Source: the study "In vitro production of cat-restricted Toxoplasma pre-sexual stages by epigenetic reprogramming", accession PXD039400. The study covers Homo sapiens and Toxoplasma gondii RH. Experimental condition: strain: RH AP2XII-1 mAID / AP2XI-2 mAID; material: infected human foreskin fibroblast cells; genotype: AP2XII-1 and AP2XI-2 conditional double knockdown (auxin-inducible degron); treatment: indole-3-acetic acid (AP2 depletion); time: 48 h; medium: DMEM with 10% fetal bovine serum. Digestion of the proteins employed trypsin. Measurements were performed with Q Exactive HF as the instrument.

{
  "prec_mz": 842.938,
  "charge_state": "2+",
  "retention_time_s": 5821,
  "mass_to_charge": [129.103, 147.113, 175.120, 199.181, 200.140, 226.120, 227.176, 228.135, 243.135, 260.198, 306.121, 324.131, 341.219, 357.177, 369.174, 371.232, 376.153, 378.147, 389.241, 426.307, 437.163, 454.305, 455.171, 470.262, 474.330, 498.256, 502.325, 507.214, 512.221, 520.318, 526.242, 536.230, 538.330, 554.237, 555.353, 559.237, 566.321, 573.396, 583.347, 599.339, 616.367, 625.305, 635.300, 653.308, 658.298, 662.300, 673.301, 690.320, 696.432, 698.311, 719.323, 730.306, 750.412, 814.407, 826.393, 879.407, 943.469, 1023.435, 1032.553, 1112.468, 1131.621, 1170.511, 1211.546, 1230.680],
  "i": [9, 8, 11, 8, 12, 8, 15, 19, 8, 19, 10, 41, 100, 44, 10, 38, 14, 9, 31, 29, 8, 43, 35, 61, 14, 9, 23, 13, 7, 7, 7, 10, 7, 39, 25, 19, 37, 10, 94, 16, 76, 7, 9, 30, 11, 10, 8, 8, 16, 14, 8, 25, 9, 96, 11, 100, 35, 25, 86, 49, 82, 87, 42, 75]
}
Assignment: EGHMVVGDESAVITLK (secure, 99%)
Calculated monoisotopic mass: 1683.8502 Da | Cleavages seen: 8 of 15 | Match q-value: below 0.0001 | Protein match: Nuclear factor NF7 (BN1205_002980, B9QD54) | Residues: 374-389 | Precursor neutral mass: 1683.861 Da | Stretches of unproven order: E1-H3, G7-A11, I13-T14
What each peak is: [(147.113, "y1"), (260.198, "y2"), (474.330, "y4"), (573.396, "y5"), (1032.553, "y10"), (1131.621, "y11"), (566.321, "y11(2+)"), (1230.680, "y12"), (324.131, "b3"), (455.171, "b4"), (554.237, "b5"), (653.308, "b6"), (1112.468, "b11"), (1211.546, "b12"), (129.103, "y1-H2O"), (306.121, "b3-H2O"), (437.163, "b4-H2O"), (536.230, "b5-H2O"), (635.300, "b6-H2O"), (1023.435, "b10-H2O"), (512.221, "b10-H2O(2+)"), (526.242, "a5"), (371.232, "internal SAVI")]